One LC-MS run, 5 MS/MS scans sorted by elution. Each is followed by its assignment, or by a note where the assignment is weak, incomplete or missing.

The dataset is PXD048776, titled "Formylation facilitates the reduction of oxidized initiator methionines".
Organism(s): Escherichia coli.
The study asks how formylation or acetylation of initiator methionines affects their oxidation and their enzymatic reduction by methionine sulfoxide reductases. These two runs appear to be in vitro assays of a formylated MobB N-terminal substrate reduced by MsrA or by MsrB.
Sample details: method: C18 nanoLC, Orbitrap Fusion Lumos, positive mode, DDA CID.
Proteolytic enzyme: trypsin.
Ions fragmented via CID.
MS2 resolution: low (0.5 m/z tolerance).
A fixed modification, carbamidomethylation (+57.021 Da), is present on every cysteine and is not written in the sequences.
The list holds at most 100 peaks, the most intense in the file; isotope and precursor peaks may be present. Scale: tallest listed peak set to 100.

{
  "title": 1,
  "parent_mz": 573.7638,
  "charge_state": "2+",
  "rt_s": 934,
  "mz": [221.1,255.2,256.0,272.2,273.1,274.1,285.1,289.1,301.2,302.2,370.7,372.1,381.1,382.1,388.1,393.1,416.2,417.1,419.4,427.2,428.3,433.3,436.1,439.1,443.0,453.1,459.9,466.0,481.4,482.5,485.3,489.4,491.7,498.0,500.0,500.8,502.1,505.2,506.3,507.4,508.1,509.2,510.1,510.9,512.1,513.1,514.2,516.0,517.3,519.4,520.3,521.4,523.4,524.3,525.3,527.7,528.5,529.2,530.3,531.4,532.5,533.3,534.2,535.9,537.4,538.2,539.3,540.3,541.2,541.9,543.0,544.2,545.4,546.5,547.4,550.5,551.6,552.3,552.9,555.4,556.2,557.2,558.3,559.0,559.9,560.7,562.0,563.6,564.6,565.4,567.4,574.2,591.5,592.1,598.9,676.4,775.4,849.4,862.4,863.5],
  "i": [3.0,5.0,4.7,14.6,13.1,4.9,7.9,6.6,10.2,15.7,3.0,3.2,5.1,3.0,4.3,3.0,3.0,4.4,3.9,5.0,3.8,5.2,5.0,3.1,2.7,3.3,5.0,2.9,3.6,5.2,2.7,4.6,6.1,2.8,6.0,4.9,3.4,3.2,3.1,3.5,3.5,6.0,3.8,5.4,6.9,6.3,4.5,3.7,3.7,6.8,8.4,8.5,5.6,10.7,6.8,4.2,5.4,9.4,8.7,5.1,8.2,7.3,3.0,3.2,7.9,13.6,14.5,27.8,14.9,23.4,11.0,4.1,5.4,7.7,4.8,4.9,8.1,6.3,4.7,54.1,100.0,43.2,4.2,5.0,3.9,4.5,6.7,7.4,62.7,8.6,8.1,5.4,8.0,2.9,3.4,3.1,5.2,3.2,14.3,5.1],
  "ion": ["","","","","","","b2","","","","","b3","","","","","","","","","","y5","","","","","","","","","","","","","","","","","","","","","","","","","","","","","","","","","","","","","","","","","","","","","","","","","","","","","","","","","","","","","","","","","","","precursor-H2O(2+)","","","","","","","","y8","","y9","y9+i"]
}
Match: M(ox)HSVQDGAASK
Confidence: about even

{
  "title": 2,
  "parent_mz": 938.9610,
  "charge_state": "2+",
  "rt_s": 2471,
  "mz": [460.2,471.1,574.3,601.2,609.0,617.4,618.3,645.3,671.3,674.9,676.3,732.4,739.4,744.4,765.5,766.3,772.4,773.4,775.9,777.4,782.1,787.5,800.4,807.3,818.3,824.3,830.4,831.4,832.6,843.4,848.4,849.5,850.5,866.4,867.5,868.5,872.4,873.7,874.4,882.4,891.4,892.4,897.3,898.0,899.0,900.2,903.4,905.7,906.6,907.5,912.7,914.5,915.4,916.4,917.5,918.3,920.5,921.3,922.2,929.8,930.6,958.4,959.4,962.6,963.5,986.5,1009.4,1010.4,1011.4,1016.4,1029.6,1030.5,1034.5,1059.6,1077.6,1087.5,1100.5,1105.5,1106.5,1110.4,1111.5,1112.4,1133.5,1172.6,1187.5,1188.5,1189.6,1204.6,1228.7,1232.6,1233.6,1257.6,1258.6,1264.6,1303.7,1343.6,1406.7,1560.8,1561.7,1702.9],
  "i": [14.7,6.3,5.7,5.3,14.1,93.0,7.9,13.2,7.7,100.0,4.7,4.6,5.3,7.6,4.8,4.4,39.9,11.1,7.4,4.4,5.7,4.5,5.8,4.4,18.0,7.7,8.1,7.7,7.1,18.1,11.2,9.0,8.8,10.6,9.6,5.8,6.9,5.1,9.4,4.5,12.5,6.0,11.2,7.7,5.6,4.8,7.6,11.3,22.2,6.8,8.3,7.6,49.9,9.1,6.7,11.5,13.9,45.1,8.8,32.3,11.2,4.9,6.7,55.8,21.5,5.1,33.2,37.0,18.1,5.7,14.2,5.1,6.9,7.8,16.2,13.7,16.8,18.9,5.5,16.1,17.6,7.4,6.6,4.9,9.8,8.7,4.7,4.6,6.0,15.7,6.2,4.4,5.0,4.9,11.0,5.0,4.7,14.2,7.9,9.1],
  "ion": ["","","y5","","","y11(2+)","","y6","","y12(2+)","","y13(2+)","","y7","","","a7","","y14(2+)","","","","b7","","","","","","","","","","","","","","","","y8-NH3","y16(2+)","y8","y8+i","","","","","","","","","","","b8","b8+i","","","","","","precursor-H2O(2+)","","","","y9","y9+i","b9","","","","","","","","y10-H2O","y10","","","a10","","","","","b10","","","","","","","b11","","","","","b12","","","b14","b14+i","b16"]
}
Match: LVNSDDRDAFVAQEAAR
Confidence: almost certain

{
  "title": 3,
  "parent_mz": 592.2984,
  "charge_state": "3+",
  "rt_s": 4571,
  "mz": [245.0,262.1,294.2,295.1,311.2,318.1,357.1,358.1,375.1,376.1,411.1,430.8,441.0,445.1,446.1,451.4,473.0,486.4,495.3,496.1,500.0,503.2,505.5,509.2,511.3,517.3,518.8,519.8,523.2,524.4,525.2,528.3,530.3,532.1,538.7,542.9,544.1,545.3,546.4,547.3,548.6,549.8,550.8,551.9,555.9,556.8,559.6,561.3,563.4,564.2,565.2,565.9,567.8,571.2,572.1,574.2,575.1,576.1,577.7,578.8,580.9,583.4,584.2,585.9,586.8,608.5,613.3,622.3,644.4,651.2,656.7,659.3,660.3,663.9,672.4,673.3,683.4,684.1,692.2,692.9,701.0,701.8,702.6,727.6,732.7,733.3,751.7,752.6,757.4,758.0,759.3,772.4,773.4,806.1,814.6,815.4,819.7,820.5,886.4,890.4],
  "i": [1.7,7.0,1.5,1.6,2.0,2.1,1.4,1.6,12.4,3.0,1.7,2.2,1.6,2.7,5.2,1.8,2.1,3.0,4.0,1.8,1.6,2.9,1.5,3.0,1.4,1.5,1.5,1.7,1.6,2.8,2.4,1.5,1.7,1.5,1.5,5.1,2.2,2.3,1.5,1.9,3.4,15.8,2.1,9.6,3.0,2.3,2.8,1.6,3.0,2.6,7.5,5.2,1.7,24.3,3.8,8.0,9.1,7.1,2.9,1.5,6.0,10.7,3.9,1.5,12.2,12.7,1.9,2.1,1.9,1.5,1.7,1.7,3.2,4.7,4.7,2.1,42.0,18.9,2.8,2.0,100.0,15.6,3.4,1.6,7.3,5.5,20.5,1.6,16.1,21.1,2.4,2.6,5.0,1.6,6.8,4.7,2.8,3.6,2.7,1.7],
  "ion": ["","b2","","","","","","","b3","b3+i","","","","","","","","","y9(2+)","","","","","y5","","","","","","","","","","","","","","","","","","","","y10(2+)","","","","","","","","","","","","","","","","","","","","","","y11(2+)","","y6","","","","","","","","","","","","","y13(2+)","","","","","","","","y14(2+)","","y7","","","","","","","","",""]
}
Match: M(ox)NIGQILETHLGM(diox)AAK
Confidence: highly likely

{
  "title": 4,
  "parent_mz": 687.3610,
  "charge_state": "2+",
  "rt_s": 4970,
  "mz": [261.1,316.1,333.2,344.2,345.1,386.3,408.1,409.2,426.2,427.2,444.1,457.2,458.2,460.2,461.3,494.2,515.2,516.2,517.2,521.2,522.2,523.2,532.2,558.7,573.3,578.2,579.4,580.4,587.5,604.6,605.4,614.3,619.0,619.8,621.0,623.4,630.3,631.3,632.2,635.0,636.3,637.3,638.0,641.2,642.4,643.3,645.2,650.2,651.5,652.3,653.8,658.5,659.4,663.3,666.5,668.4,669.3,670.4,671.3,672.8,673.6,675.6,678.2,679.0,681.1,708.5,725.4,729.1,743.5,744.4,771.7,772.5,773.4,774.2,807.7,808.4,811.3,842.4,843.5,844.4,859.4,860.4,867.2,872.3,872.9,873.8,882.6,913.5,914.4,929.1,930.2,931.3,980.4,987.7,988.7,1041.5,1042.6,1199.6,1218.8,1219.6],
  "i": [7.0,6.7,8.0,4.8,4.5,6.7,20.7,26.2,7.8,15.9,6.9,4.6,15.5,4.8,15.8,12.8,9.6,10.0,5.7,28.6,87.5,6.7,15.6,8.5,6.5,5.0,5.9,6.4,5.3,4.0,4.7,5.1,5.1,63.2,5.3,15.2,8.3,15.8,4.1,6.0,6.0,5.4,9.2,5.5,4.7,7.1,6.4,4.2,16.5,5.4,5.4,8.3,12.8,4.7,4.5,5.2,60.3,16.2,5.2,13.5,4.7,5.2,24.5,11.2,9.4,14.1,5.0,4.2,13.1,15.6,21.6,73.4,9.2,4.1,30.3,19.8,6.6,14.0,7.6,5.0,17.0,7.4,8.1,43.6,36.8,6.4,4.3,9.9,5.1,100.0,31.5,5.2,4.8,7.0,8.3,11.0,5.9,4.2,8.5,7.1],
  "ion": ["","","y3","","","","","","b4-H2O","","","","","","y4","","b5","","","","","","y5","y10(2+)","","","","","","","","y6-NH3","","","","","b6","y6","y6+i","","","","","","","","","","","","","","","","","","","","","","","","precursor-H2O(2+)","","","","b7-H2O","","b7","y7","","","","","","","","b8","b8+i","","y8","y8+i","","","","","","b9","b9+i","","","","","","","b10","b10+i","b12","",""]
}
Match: SGLWADIVAQGTR
Confidence: almost certain

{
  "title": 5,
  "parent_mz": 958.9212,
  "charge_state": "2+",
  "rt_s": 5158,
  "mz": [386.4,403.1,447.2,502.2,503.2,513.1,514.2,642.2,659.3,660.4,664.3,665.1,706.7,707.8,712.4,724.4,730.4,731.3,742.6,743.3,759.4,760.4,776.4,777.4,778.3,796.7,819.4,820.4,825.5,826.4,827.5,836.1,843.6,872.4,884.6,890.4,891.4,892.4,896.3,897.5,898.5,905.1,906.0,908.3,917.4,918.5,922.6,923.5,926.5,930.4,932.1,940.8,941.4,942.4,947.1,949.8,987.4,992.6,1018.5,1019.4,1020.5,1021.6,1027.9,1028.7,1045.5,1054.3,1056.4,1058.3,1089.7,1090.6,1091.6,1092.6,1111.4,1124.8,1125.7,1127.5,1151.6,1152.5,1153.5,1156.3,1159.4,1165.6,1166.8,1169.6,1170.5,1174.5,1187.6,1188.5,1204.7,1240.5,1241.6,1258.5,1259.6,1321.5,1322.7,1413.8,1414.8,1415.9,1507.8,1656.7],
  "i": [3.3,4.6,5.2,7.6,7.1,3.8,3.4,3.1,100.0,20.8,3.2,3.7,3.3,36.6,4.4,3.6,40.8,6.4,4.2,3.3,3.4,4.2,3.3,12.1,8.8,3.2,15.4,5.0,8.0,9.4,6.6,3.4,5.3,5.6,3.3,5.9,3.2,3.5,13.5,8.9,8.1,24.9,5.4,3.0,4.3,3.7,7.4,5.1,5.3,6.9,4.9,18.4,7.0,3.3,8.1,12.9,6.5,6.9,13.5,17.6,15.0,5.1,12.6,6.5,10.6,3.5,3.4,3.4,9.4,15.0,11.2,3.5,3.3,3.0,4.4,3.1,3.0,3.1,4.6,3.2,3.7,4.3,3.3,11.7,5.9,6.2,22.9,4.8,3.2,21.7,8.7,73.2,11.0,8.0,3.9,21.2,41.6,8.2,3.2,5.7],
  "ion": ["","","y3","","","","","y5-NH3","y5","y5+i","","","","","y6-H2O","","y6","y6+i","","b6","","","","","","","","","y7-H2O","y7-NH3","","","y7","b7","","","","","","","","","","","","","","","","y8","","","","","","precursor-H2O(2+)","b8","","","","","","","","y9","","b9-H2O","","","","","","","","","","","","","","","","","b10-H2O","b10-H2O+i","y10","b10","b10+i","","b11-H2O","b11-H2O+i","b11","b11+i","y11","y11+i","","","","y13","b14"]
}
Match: VFM(diox)ADFEDSLAPDWNK
Confidence: highly likely